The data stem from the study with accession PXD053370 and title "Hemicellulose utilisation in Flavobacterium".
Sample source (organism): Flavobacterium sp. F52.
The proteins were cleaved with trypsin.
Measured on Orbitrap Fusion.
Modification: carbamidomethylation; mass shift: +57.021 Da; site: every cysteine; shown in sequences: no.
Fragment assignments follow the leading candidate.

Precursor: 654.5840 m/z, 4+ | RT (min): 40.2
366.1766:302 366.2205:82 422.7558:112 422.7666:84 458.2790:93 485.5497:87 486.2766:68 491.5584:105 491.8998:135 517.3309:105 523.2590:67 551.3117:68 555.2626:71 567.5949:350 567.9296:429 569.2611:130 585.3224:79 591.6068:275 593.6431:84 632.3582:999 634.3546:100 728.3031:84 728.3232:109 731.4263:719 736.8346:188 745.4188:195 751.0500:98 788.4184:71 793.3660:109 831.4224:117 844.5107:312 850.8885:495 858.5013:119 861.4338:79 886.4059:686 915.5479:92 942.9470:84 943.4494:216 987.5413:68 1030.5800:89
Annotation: y4 (517.3309) | y5 (632.3582) | y6 (731.4263) | y6^2 (366.2205) | y7 (844.5107) | y7^2 (422.7558) | y8 (915.5479) | y8^2 (458.2790) | y9 (1030.5800) | y15^3 (593.6431) | y20^3 (788.4184) | b3 (366.1766) | b9^2 (569.2611) | b12^2 (736.8346) | b12^3 (491.5584) | b13^2 (793.3660) | b14^2 (850.8885) | b14^3 (567.5949) | b15^2 (886.4059) | b16^2 (942.9470) | b12-NH3^2 (728.3232) | b14^3+i (567.9296)
Best match: HDIPMKDYHTFSLDALVDELKK (0.99)
PTMs: none
Chemical formula: C118H183N29O36S
Calculated monoisotopic mass: 2614.3101 Da
Error: -1.2 ppm
Matched intensity: 74%
Cleavages seen: 11 of 21
Precursor neutral mass: 2614.307 Da
Stretches of unproven order: H1-D2, P4-D7, Y8-H9, T10-S12, E19-K22